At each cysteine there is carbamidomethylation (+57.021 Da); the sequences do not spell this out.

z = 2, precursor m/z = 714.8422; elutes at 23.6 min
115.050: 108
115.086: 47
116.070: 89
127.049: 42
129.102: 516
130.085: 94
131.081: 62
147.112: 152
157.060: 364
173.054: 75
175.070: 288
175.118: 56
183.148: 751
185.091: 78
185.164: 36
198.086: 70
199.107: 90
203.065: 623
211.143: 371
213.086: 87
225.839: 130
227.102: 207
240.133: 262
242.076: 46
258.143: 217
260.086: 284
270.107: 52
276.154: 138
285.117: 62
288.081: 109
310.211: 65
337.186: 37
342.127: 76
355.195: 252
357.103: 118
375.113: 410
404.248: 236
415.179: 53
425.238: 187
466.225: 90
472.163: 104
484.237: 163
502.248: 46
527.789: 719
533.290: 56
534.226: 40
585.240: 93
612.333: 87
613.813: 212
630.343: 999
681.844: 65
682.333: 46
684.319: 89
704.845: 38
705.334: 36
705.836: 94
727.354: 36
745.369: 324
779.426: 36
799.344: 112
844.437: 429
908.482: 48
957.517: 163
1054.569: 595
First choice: SDGDPIVDPEKEK (99%)
Mods: none | Molecular formula: C60H97N15O25 | Bond coverage: 11 of 12 | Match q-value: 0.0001 | Protein match: SWI/SNF complex subunit SMARCC2 (SMARCC2, Q8TAQ2) | Neutral mass: 1427.670 Da | Order not shown by the fragments: S1-D2
Ion assignments:
- y5+, 630.343
- internal PI-CO, 183.148
- y9++, 527.789
- b2+, 203.065
- y9+, 1054.569
- y1-H2O+, 129.102
- y7+, 844.437
- b4+, 375.113
- internal PI, 211.143
- y6+, 745.369
- a2+, 175.070
- b3+, 260.086
- internal PEK, 355.195
- y3+, 404.248
- y2-H2O+, 258.143
- y11++, 613.813
- internal PE, 227.102
- internal DPIV, 425.238
- internal PEKE, 484.237
- y8+, 957.517
- y1+, 147.112
- y2+, 276.154
- b4-H2O+, 357.103
- b8+, 799.344
- internal DGD, 288.081
- b5+, 472.163
- y1-NH3+, 130.085
- precursor-H2O++, 705.836
- internal PE-CO, 199.107
- b7+, 684.319
- internal DP, 213.086
- y5-H2O+, 612.333
- internal DP-CO, 185.091
- internal DPE, 342.127
- internal DG, 173.054
- internal PIV, 310.211
- y4+, 533.290
- internal GDP, 270.107
- b3-H2O+, 242.076
- internal PEK-H2O, 337.186
- y6-H2O+, 727.354

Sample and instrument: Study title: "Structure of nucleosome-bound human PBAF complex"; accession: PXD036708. The sample derives from Homo sapiens. Experimental condition: strain: Expi293F; material: purified recombinant PBAF complex bound to acetylated nucleosome; treatment: DSS cross-linking with ADP-BeF3. Digest: trypsin. Acquisition details: instrument Q Exactive, fragmentation HCD.